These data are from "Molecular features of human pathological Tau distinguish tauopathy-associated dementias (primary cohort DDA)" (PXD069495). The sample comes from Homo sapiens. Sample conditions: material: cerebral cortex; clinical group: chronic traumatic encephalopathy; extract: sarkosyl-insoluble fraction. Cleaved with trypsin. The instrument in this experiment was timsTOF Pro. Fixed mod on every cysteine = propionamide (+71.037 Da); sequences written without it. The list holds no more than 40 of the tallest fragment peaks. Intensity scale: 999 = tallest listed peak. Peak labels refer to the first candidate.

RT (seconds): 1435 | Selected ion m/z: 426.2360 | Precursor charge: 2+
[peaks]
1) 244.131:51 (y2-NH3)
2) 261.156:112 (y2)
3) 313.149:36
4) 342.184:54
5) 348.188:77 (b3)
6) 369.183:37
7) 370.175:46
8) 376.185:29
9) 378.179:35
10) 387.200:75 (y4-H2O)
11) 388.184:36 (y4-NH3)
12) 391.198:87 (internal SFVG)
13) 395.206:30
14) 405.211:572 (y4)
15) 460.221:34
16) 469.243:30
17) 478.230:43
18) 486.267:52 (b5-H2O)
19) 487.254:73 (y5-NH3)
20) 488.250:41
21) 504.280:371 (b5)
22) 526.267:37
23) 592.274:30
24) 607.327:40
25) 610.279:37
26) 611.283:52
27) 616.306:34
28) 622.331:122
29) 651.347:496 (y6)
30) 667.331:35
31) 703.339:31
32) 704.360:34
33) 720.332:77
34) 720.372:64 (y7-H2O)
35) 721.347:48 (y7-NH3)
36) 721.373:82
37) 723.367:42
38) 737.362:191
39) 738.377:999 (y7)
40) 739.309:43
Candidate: ISFVGSNK (near certain, 99%)
PTMs: none; Calculated mass: 850.4549 Da; Precursor mass error: +3.0 ppm; Bonds covered: 6 of 7; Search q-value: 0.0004; Protein: Methylmalonate-semialdehyde/malonate-semialdehyde dehydrogenase [acylating], mitochondrial (ALDH6A1, Q02252); Residues: 257-264; Observed mass: 850.457 Da; Order taken from the database: N7-K8